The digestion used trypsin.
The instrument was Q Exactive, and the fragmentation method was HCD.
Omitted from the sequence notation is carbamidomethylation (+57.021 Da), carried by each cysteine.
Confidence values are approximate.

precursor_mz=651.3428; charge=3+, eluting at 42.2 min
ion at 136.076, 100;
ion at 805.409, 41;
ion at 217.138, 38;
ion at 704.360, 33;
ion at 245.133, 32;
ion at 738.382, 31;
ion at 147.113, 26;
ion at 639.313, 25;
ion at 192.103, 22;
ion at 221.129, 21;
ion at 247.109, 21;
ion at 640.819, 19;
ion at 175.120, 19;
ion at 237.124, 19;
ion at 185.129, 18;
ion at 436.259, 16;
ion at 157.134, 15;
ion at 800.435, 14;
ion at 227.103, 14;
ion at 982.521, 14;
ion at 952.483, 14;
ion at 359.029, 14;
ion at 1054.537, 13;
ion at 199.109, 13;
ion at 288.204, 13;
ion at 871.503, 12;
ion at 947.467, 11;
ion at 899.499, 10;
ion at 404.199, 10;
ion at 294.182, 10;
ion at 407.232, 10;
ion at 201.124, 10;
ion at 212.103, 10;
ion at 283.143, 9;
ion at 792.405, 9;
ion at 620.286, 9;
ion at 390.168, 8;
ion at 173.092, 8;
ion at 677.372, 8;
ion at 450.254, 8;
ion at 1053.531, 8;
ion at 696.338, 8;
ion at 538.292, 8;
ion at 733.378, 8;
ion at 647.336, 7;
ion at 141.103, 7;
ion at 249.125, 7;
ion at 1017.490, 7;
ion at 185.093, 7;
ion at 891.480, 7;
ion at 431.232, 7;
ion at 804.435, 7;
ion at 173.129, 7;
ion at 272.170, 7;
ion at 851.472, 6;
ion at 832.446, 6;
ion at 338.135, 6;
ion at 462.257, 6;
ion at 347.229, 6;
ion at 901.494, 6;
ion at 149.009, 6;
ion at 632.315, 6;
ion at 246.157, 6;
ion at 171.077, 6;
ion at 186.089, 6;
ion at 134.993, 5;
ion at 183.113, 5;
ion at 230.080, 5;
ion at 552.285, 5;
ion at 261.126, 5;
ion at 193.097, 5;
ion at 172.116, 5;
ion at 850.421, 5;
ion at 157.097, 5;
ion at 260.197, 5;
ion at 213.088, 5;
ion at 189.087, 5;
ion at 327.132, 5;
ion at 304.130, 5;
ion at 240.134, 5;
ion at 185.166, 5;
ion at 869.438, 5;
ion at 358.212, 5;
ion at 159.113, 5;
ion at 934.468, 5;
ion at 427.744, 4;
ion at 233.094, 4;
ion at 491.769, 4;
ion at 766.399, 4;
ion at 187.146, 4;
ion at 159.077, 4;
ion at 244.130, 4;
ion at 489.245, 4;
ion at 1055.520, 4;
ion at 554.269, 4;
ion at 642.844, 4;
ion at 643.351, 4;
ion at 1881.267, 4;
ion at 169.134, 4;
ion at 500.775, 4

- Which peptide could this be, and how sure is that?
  {"KLRDETGVTFTGGQDSLK": 0.99}

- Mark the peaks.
  y1 = 147.113, y2 = 260.197, y3 = 347.229, b8^2+ = 450.254, y4 = 462.257, b9-18^2+ = 491.769, b9^2+ = 500.775, y6 = 647.336, y7 = 704.360, b7 = 800.435, y8 = 805.409, a8 = 871.503, b8 = 899.499, y9-18 = 934.468, y9 = 952.483, b9-18 = 982.521, y10 = 1053.531

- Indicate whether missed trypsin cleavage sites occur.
  The number of missed sites is 2: after K1 and R3.

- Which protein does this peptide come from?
  Serine-pyruvate aminotransferase (aspAT, Q1PXR8, Kuenenia stuttgartiensis), residues 312 to 329.